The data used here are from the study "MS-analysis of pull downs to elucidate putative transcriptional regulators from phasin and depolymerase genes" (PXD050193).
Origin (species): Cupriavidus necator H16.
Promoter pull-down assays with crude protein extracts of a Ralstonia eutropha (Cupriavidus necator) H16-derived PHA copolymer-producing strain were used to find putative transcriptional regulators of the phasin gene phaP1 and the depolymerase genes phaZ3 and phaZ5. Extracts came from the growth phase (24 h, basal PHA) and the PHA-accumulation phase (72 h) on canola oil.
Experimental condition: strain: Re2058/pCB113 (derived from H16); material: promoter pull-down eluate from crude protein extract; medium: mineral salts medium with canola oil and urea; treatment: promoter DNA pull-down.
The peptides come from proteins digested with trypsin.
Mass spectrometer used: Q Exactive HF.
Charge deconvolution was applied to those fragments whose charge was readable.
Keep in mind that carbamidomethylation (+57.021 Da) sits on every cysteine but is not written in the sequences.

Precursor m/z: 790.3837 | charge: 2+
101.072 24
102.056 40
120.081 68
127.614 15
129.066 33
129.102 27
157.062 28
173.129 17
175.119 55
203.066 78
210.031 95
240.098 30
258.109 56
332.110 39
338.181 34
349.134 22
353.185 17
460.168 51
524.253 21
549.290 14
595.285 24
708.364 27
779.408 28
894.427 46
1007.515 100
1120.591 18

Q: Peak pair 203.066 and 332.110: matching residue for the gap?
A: With a residue mass of 129.043, glutamate (E) matches the gap of 129.044.

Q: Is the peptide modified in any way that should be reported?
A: The answer is no.

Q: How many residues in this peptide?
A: A total of 14 residues.

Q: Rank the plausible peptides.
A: SDEQIIDALAGEYR 99%

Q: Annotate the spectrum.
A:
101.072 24 immonium Q
102.056 40 immonium E
120.081 68 ?
127.614 15 ?
129.066 33 internal AG
129.102 27 ?
157.062 28 ?
173.129 17 ?
175.119 55 y1
203.066 78 b2
210.031 95 ?
240.098 30 internal EQ-H2O
258.109 56 internal EQ
332.110 39 b3
338.181 34 y2
349.134 22 ?
353.185 17 ?
460.168 51 b4
524.253 21 y4
549.290 14 ?
595.285 24 y5
708.364 27 y6
779.408 28 y7
894.427 46 y8
1007.515 100 y9
1120.591 18 y10

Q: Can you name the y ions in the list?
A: y1, y2, y4, y5, y6, y7, y8, y9 and y10.

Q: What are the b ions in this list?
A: b2, b3 and b4.

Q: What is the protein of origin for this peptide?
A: Polyribonucleotide nucleotidyltransferase (pnp, Q0KCT4), residues 362 to 375.